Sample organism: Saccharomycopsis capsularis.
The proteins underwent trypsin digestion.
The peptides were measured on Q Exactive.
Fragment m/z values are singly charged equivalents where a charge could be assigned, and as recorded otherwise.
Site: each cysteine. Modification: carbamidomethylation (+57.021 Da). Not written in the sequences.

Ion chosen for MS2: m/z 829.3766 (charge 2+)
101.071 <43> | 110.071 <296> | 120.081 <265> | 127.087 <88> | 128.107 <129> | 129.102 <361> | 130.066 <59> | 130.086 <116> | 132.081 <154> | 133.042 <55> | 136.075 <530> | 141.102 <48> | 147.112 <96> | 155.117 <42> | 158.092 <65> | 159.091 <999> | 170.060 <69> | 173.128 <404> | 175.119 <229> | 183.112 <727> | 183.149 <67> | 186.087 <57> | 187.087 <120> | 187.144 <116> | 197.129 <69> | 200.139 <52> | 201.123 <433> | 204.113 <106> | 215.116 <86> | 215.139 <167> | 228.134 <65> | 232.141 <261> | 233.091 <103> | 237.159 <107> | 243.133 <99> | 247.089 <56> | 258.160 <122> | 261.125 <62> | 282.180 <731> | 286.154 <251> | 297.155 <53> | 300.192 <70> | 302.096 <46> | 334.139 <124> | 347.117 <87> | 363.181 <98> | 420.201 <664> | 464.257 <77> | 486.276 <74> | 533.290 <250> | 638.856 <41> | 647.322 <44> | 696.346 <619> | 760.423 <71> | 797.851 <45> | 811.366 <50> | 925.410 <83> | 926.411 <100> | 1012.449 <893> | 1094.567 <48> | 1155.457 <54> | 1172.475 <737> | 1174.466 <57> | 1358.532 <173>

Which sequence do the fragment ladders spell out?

The precursor, m/z 829.3766 with charge state 2+, has neutral mass 1656.739 Da.

The y ions, taken from the C-terminus, build up from water plus a proton (19.018):
y1 175.119: +156.101 = R
y2 232.141: +57.022 = G
y3 363.181: +131.040 = M
y4 420.201: +57.020 = G
y5 533.290: +113.089 = L/I
y6 696.346: +163.056 = Y
y7 811.366: +115.020 = D
y8 925.410: +114.044 = N
y9 1012.449: +87.039 = S
y10 1172.475: +160.026 = C(+57.02)
Remainder from the last y ion to MH+: 485.27 = an unread stretch

The b-ion series, read from the N-terminus, with a start of 1.007 (one proton):
b2 201.123: +200.116 = a gap (could be L/I + S, or T + V, in either order)
b3 300.192: +99.069 = V
b4 486.276: +186.084 = W

So far the sequence reads [200.116 Da]VWCSNDYLGMGR, with masses in place of the unread parts. L stands for leucine or isoleucine, which have the same mass.

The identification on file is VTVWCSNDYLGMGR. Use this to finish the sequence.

Gap 200.116 -> VT (200.116)
The whole peptide comes to 1656.739 Da, against 1656.739 measured.

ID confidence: 0.99
Ion assignments: 175.119 [y1], 232.141 [y2], 363.181 [y3], 420.201 [y4], 533.290 [y5], 696.346 [y6], 811.366 [y7], 925.410 [y8], 1012.449 [y9], 1172.475 [y10], 201.123 [b2], 300.192 [b3], 486.276 [b4], 158.092 [y1-NH3], 215.116 [y2-NH3], 1155.457 [y10-NH3], 183.112 [b2-H2O], 282.180 [b3-H2O], 173.128 [a2], 258.160 [int VW-CO], 286.154 [int VW], 347.117 [int WC], 133.042 [C(cam) immonium], 136.075 [Y immonium], 159.091 [W immonium]